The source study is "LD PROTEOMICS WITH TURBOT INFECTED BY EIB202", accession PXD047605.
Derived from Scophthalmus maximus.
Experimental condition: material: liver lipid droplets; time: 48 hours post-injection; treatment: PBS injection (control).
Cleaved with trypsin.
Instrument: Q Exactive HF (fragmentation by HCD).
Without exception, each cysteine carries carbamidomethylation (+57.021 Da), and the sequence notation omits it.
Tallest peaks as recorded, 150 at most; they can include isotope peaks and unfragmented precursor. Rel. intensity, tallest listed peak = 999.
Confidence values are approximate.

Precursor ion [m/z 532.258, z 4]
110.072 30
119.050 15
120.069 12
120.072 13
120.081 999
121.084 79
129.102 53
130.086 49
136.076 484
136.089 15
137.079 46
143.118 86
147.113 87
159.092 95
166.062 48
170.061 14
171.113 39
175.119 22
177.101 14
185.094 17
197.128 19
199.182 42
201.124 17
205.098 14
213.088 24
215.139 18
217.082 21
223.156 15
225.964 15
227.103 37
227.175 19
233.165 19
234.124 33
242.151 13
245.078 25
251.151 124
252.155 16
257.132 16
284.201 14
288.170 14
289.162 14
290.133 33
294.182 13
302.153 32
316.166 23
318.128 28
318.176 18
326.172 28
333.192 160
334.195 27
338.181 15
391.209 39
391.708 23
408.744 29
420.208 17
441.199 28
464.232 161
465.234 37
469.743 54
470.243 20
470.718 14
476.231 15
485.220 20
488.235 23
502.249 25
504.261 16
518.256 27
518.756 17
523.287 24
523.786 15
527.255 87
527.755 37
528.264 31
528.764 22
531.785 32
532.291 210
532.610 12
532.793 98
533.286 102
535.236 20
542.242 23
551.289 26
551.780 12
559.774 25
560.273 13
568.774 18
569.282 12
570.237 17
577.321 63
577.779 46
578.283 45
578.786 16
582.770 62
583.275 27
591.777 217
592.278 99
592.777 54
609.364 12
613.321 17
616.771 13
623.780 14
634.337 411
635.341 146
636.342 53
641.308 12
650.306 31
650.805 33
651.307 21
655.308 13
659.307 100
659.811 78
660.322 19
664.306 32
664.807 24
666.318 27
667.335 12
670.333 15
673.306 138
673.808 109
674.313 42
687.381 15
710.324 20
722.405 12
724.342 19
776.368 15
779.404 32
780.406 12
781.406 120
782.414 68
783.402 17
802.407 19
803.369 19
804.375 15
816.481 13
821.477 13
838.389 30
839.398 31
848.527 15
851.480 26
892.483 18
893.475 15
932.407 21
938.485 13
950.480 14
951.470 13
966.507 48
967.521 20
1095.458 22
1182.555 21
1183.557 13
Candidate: IHSM(ox)KPEVDEYFGLMWK (0.99)
Modified residues: oxidation on M4; Theoretical neutral mass: 2125.0013 Da; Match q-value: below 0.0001; Measured neutral mass: 2125.003 Da; Order not fixed by the main ion series: I1-H2, P6-E7
Fragment ions:
110.072	Imm-H
120.081	Imm-F
121.084	Imm-F M+1
129.102	y1-18
130.086	y1-17
136.076	Imm-Y
137.079	Imm-Y M+1
143.118	int GL-28
147.113	y1
159.092	Imm-W
171.113	int GL
177.101	int FG-28
205.098	int FG
217.082	int DE-28
223.156	a2
227.103	int PE
245.078	int DE
251.151	b2
252.155	b2 M+1
289.162	y4^2
290.133	int MW-28
302.153	int GLM
316.166	y2-17
318.128	int MW
326.172	int PEV
333.192	y2
334.195	y2 M+1
338.181	b3
391.209	y6^2
391.708	y6^2 M+1
420.208	b7^2
441.199	int PEVD
464.232	y3
465.234	y3 M+1
469.743	b8^2
470.243	b8^2 M+1
485.220	b4
488.235	int GLMW
518.256	b9-18^2
518.756	b9-18^2 M+1
527.255	b9^2
527.755	b9^2 M+1
570.237	int PEVDE
577.321	y4
582.770	b10-18^2
583.275	b10-18^2 M+1
591.777	b10^2
592.278	b10^2 M+1
592.777	b10^2 M+2
613.321	b5
634.337	y5
635.341	y5 M+1
636.342	y5 M+2
664.306	b11-18^2
664.807	b11-18^2 M+1
673.306	b11^2
673.808	b11^2 M+1
674.313	b11^2 M+2
781.406	y6
782.414	y6 M+1
839.398	b7
938.485	b8
1182.555	b10
1183.557	b10 M+1